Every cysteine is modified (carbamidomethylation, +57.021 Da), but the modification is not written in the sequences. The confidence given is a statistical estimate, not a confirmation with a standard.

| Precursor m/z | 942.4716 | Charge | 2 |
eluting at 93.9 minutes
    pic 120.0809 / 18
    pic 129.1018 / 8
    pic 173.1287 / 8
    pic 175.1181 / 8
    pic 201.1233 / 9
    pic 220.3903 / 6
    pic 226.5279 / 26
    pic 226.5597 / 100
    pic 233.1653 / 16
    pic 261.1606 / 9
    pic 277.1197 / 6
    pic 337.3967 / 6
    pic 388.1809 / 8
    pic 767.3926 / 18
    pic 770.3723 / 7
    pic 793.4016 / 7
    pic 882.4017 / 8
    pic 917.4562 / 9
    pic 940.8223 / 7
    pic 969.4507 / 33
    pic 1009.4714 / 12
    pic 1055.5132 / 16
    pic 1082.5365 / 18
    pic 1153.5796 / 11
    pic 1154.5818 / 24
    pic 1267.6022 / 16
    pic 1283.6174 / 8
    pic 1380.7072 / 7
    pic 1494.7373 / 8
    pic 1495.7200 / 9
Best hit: LFEGGLNAISDGLQYMR 99%
Elemental formula: C83H130N22O26S
Mass error: +2.1 ppm
Explained intensity: 38%
Backbone bonds with an ion: 10 of 16
From protein: Enoyl reductase (ER) domain-containing protein (FOMPIDRAFT_1125780, S8E1Z0)
Location: 319-335
Precursor neutral mass: 1882.929 Da
Stretches of unproven order: L1-F2, G12-M16
Peak assignments: 120.0809 immonium F | 175.1181 y1 | 233.1653 a2 | 261.1606 b2 | 767.3926 y6 | 882.4017 y7 | 969.4507 y8 | 1082.5365 y9 | 1153.5796 y10 | 1267.6022 y11 | 1380.7072 y12 | 1494.7373 y14

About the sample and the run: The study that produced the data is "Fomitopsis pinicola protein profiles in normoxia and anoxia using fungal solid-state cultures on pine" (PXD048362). Sampled organism(s): Fomitopsis pinicola. The proteins underwent trypsin digestion. Which instrument? Orbitrap Exploris 480.